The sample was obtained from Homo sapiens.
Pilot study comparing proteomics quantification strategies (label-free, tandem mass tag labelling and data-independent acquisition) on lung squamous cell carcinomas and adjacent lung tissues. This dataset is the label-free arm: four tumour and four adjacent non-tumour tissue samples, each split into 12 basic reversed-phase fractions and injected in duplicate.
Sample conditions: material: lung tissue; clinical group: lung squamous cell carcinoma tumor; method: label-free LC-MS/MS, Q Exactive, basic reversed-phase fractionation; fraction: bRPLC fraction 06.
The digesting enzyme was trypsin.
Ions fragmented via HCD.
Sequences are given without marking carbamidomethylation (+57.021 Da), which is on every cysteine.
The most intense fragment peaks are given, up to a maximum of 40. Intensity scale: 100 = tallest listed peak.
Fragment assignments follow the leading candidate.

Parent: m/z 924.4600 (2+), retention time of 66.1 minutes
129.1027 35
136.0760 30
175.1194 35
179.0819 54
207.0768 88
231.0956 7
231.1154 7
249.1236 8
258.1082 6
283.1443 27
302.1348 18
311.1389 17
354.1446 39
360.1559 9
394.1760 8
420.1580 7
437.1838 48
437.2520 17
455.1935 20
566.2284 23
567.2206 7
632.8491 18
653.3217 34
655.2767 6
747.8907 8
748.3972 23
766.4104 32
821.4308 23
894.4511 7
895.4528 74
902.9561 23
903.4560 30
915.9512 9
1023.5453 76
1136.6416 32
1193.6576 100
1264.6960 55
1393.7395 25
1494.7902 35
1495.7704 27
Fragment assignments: imm Y 136.0760; y1 175.1194; a1 179.0819; b1 207.0768; int. FT-H2O 231.1154; int. FT 249.1236; int. EAG 258.1082; int. TEA 302.1348; b2 354.1446; b3-H2O 437.1838; y3 437.2520; b3 455.1935; b4-H2O 566.2284; y11(2+) 632.8491; y5 653.3217; b5 655.2767; y13(2+) 747.8907; y6-H2O 748.3972; y6 766.4104; y14(2+) 821.4308; y7 895.4528; precursor-NH3(2+) 915.9512; y8 1023.5453; y9 1136.6416; y10 1193.6576; y11 1264.6960; y12 1393.7395; y13 1494.7902
Ranked matches:
#1 [Carbamyl]-YFTEAGLKELSEYVR, probability 0.99
Monoisotopic mass: 1846.9101 Da; Bonds covered: 12 of 14; Protein: eIF5-mimic protein 2 (BZW1, Q7L1Q6); Residues the ladder does not order: S11-E12, Y13-V14